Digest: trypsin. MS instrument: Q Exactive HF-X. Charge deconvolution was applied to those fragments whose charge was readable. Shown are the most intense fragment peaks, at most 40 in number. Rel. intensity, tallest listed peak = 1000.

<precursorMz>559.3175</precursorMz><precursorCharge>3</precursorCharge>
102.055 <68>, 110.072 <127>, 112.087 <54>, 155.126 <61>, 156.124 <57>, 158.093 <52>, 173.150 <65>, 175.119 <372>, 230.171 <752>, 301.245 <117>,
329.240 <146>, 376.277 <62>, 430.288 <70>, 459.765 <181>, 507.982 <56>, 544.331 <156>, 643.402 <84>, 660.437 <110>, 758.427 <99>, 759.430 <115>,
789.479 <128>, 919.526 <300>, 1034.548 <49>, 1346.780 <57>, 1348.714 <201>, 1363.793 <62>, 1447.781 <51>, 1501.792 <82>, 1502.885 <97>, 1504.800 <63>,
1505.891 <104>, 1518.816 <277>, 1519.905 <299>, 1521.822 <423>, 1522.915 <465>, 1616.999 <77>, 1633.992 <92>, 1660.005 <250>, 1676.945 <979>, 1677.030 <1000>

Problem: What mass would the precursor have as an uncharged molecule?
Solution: M = (m/z − 1.00728) × 3 = 1674.931 Da.

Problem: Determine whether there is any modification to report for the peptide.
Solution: Yes, namely a TMT 6/10/11-plex tag on the N-terminus and a TMT 6/10/11-plex tag on K8.

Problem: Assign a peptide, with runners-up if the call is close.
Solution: (tmt)-VTNVDEEK(tmt)QR - 0.99

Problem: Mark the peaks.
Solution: 102.055 (imm. E) | 112.087 (imm. R-NH3) | 158.093 (y1-NH3+) | 175.119 (y1+) | 230.171 (cleaved tag) | 301.245 (a1+) | 329.240 (b1+) | 430.288 (b2+) | 459.765 (y5++) | 544.331 (b3+) | 643.402 (b4+) | 660.437 (y3+) | 758.427 (b5+) | 789.479 (y4+)

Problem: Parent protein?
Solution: Protein RRP5 homolog (PDCD11, Q14690), residues 783 to 792.

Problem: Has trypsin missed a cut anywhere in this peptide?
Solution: 1 found, after K8.